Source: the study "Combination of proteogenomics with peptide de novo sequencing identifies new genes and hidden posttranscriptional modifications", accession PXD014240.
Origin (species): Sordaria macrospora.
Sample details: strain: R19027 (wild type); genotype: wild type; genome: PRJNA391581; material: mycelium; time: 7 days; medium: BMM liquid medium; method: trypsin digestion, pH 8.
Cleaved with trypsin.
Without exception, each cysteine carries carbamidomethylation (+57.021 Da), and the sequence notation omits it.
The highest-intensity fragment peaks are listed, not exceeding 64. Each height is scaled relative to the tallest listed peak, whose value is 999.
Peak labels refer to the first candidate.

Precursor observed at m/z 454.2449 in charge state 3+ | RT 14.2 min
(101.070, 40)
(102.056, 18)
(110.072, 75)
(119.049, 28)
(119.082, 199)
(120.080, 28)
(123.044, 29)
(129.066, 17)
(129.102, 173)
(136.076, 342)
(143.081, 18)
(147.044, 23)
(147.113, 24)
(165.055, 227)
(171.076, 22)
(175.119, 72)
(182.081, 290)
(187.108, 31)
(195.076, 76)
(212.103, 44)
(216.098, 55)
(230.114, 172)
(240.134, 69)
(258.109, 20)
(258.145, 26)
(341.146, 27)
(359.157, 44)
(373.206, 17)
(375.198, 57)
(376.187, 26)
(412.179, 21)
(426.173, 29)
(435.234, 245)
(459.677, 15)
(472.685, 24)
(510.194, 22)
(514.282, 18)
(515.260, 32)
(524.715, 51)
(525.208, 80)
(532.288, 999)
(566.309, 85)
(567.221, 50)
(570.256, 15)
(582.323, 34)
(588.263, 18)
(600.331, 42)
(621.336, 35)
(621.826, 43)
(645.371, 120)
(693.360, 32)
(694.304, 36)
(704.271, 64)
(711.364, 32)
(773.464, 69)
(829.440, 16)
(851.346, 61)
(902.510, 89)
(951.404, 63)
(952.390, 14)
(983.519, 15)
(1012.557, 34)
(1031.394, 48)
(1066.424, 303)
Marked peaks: 175.119 (y1), 435.234 (y3), 532.288 (y4), 645.371 (y5), 773.464 (y6), 902.510 (y7), 566.309 (y9 2+), 230.114 (b2), 588.263 (b5), 829.440 (b7), 515.260 (y4-NH3), 1012.557 (y8-H2O), 621.336 (y10-H2O 2+), 621.826 (y10-NH3 2+), 212.103 (b2-H2O), 570.256 (b5-H2O), 240.134 (internal-EK-H2O), 258.109 (internal-QE), 258.145 (internal-EK), 341.146 (internal-TQE-H2O), 359.157 (internal-TQE), 101.070 (Imm-Q), 102.056 (Imm-E), 136.076 (Imm-Y)
Peptide: TQTQEKLPPYR
Est. probability: 0.99
Chemical formula: C60H97N17O19
Calculated mass: 1359.7147 Da
Matched intensity: 52%
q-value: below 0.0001
Protein: OTU domain-containing protein (SMACR_08372, A0A8S8ZPL2)
Species: Sordaria macrospora
Neutral mass: 1359.713 Da
Order not fixed by the main ion series: T1-Q2, T3-Q4, P9-Y10